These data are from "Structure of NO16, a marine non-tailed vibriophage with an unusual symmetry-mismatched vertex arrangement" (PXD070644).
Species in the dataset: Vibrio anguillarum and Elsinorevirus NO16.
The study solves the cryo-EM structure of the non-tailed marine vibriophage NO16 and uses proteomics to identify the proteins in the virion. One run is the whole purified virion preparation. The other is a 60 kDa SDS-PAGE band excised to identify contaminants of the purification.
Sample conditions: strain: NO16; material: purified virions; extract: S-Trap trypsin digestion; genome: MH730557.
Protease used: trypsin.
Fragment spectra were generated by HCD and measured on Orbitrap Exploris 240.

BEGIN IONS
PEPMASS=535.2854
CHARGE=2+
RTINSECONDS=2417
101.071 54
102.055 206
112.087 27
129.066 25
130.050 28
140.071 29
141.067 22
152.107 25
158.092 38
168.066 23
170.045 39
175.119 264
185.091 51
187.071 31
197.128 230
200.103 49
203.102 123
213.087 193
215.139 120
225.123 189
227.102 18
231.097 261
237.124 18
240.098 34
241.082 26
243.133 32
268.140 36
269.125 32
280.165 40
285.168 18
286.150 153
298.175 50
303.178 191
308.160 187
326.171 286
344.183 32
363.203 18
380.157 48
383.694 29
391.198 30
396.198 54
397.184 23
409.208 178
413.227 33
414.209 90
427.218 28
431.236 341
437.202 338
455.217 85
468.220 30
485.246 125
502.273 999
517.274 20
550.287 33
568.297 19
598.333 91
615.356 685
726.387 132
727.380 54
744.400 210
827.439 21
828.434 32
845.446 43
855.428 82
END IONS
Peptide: E(-18.01)LTELAQQR
Confidence: tentative
Close rivals: ELT(-18.01)ELAQQR, speculative
The doubt is over which residue is modified.
Neutral mass: 1068.556 Da
Peak assignments (top candidate):
* 101.07 = immonium Q
* 102.06 = immonium E
* 112.09 = immonium R-NH3
* 158.09 = y1-NH3
* 175.12 = y1
* 197.13 = a2
* 200.10 = int AQ
* 203.10 = int TE-CO
* 213.09 = int TE-H2O
* 215.14 = int LT
* 225.12 = b2
* 231.10 = int TE
* 243.13 = int EL
* 285.17 = y2-H2O
* 286.15 = y2-NH3
* 298.18 = a3
* 303.18 = y2
* 308.16 = b3-H2O
* 326.17 = b3
* 344.18 = int LTE
* 413.23 = y3-H2O
* 414.21 = y3-NH3
* 427.22 = a4
* 431.24 = y3
* 437.20 = b4-H2O
* 455.22 = b4
* 485.25 = y4-NH3
* 502.27 = y4
* 550.29 = b5-H2O
* 568.30 = b5
* 598.33 = y5-NH3
* 615.36 = y5
* 726.39 = y6-H2O
* 744.40 = y6
* 827.44 = y7-H2O
* 845.45 = y7